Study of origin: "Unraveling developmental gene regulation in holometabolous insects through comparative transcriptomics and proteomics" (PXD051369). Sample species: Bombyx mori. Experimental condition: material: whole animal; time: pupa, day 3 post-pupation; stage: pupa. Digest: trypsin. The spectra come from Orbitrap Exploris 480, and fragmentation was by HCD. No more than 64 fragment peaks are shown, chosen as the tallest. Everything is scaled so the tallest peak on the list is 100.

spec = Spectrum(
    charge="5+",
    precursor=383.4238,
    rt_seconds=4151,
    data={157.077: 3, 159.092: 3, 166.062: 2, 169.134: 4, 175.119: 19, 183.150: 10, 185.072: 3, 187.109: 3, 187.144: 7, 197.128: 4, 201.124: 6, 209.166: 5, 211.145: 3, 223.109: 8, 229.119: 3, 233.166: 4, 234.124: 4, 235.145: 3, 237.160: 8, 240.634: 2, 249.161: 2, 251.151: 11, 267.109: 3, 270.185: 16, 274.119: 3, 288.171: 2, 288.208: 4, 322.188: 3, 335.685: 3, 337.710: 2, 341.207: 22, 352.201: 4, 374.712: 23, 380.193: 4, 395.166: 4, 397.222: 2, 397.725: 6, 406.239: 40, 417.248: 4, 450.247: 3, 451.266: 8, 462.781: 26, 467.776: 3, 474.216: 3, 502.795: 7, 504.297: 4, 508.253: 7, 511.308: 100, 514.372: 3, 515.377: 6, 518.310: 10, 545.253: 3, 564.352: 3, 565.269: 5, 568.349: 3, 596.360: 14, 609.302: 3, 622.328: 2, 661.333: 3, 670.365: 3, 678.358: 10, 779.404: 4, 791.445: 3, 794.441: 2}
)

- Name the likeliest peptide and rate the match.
  TLHEQLGLPLHRPVFR (high)

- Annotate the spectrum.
  175.119 y1; 183.150 internal LP-28; 187.144 a2; 197.128 b2-18; 211.145 internal LP; 251.151 internal LH; 267.109 internal HE; 322.188 y2; 337.710 y5(2+); 341.207 y8(3+); 352.201 b3; 380.193 internal LHE; 395.166 internal HEQ; 397.725 y6-17(2+); 406.239 y6(2+); 462.781 y7(2+); 502.795 y8-17(2+); 508.253 internal LHEQ; 511.308 y8(2+); 518.310 y4; 596.360 y10(2+); 609.302 b5; 779.404 b7; 794.441 y6-17

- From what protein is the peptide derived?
  Probable Ufm1-specific protease 2 (A0A8R2LZN5), residues 352 to 367.